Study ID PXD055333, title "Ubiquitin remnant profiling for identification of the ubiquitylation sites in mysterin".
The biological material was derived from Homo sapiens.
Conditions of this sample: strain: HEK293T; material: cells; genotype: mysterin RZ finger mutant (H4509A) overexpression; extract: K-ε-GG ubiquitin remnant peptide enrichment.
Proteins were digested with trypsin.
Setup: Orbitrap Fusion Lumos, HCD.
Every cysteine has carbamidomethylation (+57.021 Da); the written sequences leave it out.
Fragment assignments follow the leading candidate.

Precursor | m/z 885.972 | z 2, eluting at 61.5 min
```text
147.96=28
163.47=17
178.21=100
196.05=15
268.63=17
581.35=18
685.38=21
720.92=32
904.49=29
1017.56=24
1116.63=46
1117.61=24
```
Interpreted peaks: 904.49 -> y7; 1017.56 -> y8 +L; 1116.63 -> y9 +V; 720.92 -> y13^2
Call: SQDPGAVVLGK[+114.0429]SLTER (0.90)
Chemical formula: C74H127N23O27 | Calculated mass: 1769.9272 Da | Intensity explained: 35% | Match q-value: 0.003 | From protein: Phospholipid-transporting ATPase IA (ATP8A1, Q9Y2Q0) | Protein positions: 1091-1106 | Observed mass: 1769.929 Da | Order taken from the database: S1-D3, P4-V7, G10-R16